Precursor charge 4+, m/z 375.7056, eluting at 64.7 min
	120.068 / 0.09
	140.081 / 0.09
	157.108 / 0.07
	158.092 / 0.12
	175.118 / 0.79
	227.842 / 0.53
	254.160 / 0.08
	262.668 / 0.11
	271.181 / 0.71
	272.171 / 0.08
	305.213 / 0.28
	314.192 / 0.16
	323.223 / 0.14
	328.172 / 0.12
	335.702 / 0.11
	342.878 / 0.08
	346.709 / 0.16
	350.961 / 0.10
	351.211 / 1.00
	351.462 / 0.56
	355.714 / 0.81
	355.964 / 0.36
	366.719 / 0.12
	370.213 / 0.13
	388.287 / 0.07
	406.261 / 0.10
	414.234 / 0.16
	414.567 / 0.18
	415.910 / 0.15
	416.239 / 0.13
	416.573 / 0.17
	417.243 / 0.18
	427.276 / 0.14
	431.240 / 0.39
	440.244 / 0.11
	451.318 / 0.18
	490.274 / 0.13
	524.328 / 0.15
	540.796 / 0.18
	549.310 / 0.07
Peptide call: (+304.21)-TTRS(+79.97)EPIRR (95%)
Modifications: a TMTpro tag on the N-terminus and phosphorylation on S4; Elemental formula: C53[13C]7H108N19[15N]2O21P; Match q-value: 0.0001; From protein: Microtubule-associated protein 2 (MAP2, P11137); Position in protein: 1576-1584; Species: Homo sapiens; Observed mass: 1498.793 Da
Fragment matches:
175.118,y1
271.181,y4++
335.702,y5++
406.261,b1
157.108,y1-H2O
158.092,y1-NH3
314.192,y2-NH3
427.276,y3-NH3
524.328,y4-NH3
262.668,y4-NH3++
370.213,y6-H3PO4++
366.719,b4-H3PO4++
431.240,b5-H3PO4++
351.211,precursor-H3PO4++++
305.213,intact tag
351.462,precursor-H3PO4++++ isotope

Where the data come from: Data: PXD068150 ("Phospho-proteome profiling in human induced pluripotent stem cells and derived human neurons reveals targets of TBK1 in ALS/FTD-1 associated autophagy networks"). The biological source of the sample is Homo sapiens. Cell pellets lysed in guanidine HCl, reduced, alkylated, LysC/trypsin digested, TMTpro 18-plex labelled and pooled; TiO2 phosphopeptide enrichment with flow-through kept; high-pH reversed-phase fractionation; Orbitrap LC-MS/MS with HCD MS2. Sample details: method: TMTpro 18-plex, Orbitrap HCD MS2. The enzyme used for digestion was trypsin. Fragmentation technique: HCD.